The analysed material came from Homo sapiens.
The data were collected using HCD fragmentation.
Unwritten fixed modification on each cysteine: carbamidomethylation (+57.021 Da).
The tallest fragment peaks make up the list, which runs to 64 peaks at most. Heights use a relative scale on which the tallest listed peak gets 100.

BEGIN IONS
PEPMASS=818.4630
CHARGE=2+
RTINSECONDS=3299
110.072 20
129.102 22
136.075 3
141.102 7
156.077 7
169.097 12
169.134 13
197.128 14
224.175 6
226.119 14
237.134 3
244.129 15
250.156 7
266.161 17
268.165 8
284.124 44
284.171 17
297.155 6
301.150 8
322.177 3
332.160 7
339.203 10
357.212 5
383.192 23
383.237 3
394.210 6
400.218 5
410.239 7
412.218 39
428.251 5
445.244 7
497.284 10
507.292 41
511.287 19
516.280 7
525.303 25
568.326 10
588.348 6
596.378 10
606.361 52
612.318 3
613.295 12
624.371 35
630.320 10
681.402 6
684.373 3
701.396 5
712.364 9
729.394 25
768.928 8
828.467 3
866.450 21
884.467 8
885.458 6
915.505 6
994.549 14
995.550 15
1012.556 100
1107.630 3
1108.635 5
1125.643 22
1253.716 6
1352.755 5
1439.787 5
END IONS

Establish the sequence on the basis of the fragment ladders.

With a charge of 2+, the precursor at m/z 818.4630 amounts to 1634.911 Da as a neutral molecule.

Reading the y ions from the C-terminus, with water plus a proton (19.018) as the start:
y2 284.171: +265.153 = possibly H + K
y3 383.237: +99.066 = V
y4 497.284: +114.047 = N
y5 568.326: +71.042 = A
y6 681.402: +113.076 = L/I
y7 828.467: +147.065 = F
y8 915.505: +87.038 = S
y9 1012.556: +97.051 = P
y10 1125.643: +113.087 = L/I
y ion 1439.787: +314.144 = possibly Q + W
From: last y ion; to: whole peptide (MH+); difference: 196.13 = possibly P + V

b series, N-terminal residue first, counted from a proton (1.007):
b2 197.128: +196.121 = possibly P + V
b3 268.165: +71.037 = A
b4 383.192: +115.027 = D
b5 511.287: +128.095 = K
b6 624.371: +113.084 = L/I
b ion 1352.755: +728.384 = a stretch of undetermined residues
From: last b ion; to: whole peptide (MH+ - H2O); difference: 265.15 = possibly H + K

Reading, N- to C-terminus: [196.121 Da]ADKLPSFLANV[265.153 Da] (unresolved stretches are given as masses). L = Leu or Ile.

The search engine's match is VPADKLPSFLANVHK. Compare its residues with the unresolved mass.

Gap 196.121 -> VP (196.121)
Gap 265.153 -> HK (265.154)
Total: 1634.914 Da calculated, 1634.911 Da from the precursor.

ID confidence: almost certain
What each peak is: immonium H = 110.072; y_1-18 = 129.102; internal PA-28 = 141.102; internal PA = 169.097; a_2 = 169.134; b_2 = 197.128; internal VH = 237.134; internal DK = 244.129; b_3-18 = 250.156; y_2-18 = 266.161; b_3 = 268.165; internal PAD = 284.124; y_2 = 284.171; internal PSF = 332.160; internal DKL = 357.212; b_4 = 383.192; y_3 = 383.237; internal PADK = 412.218; internal ADKL = 428.251; internal LPSF = 445.244; y_4 = 497.284; b_5 = 511.287; internal PSFLA = 516.280; internal PADKL = 525.303; y_5 = 568.326; a_6 = 596.378; b_6-18 = 606.361; b_6 = 624.371; internal PSFLAN = 630.320; y_6 = 681.402; y_14^2+ = 768.928; y_7 = 828.467; y_8 = 915.505; y_9-18 = 994.549; y_9-18 M+1 = 995.550; y_9 = 1012.556; y_10-18 = 1107.630; y_10 = 1125.643; b_13 = 1352.755; y_13 = 1439.787